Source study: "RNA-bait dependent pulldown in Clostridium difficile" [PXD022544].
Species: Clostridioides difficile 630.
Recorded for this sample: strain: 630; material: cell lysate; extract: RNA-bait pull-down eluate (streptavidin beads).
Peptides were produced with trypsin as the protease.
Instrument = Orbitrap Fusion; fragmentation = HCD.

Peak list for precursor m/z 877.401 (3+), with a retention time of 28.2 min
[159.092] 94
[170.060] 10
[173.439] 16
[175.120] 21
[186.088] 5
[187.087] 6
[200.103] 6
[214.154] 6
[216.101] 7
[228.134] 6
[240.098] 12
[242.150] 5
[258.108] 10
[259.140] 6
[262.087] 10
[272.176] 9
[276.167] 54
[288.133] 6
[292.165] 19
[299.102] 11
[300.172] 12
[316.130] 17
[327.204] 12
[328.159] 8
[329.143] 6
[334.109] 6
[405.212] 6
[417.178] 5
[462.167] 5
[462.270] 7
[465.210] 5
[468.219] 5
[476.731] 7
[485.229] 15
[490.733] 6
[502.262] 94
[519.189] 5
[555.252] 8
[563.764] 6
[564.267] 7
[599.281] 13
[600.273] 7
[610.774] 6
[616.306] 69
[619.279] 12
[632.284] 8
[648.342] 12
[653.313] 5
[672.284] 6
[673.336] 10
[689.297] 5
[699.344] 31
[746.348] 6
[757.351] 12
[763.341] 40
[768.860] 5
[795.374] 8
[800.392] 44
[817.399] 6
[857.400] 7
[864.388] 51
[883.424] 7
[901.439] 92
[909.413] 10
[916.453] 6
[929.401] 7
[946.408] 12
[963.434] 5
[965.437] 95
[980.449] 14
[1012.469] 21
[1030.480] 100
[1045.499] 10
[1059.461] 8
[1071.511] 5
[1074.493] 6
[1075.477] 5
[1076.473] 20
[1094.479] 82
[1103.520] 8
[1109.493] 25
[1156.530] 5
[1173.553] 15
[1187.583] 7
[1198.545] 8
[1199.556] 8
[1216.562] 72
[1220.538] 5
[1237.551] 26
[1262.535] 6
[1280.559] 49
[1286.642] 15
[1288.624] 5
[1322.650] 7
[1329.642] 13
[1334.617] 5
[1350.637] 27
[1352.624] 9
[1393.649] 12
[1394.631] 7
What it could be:
- YKGLGEM[+15.9949]NAEQLWETTM[+15.9949]NPETR - very strong, 99%
Mods: oxidation on M7 and oxidation on M17; Elemental formula: C111H172N30O40S2; Theoretical neutral mass: 2629.1789 Da; Share of listed intensity explained: 81%; Backbone bonds with an ion: 18 of 21; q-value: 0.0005
Fragment assignments: {"y9-CH4SO": 1030.480, "y8": 965.437, "y4": 502.262, "imm. W": 159.092, "y8-CH4SO": 901.439, "y9": 1094.479, "y10-CH4SO": 1216.562, "y5": 616.306, "y2": 276.167, "y7": 864.388, "y10": 1280.559, "y7-CH4SO": 800.392, "y6": 763.341, "y6-CH4SO": 699.344, "b12": 1350.637, "b11": 1237.551, "b10": 1109.493, "y1": 175.120, "y9-H2O": 1076.473, "b2": 292.165, "internal WE": 316.130, "b12-CH4SO": 1286.642, "b11-CH4SO": 1173.553, "b9": 980.449, "y5-NH3": 599.281, "y11-CH4SO": 1329.642, "internal LW": 300.172, "b11^2": 619.279, "internal EQ-H2O": 240.098, "y11": 1393.649, "b6": 648.342, "internal EQ": 258.108, "b8": 909.413, "internal M[+15.9949]N": 262.087, "b10-CH4SO": 1045.499, "internal LW-CO": 272.176, "b10^2": 555.252, "b7": 795.374, "b4": 462.270, "a12": 1322.650, "y3": 405.212, "internal GLG": 228.134, "y10-H2O": 1262.535, "internal AEQ": 329.143, "internal QL-CO": 214.154, "b9^2": 490.733, "internal WE-CO": 288.133, "y2-NH3": 259.140, "b9-CH4SO": 916.453, "b11-NH3^2": 610.774, "internal GEM[+15.9949]": 334.109, "b11-NH3": 1220.538, "b13^2": 768.860, "b9-NH3": 963.434, "internal WET": 417.178, "internal QL": 242.150, "internal EM[+15.9949]NA": 462.167, "internal NA": 186.088}